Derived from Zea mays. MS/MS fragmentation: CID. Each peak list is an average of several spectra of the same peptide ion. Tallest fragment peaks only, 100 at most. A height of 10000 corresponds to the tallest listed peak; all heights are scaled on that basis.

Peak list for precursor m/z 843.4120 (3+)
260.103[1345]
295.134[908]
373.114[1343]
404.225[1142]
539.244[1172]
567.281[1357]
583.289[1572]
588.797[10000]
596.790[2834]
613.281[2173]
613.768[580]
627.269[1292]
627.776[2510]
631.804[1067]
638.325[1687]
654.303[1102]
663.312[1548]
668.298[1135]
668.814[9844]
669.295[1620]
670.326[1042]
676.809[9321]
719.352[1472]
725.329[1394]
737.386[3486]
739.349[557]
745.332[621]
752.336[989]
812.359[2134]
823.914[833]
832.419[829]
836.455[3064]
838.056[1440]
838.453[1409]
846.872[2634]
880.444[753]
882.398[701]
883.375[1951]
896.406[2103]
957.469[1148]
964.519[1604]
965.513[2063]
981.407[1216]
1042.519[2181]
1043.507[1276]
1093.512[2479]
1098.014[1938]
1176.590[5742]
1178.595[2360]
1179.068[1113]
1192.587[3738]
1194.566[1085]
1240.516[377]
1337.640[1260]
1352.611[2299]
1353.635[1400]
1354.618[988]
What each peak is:
404.225	y3
567.281	y4
638.325	y5
737.386	y6
836.455	y7
964.519	y9
1176.590	y11
588.797	y11(2+)
668.814	y12(2+)
957.469	y17(2+)
1042.519	y19(2+)
1179.068	y21(2+)
752.336	b7
883.375	b8
1093.512	b10
1192.587	b11
596.790	b11(2+)
1352.611	b12
676.809	b12(2+)
725.329	b13(2+)
846.872	b16(2+)
896.406	b17(2+)
668.298	b12-NH3(2+)
260.103	internal VC[Carbamidomethyl]
373.114	internal C[Carbamidomethyl]PD
1353.635	b12 M+1
1354.618	b12 M+2
Sequence: GNSWGLHMPLVC[Carbamidomethyl]PDGAVVAYAWK
Certainty: 99%
Alternative assignments: -
Bonds covered: 15 of 22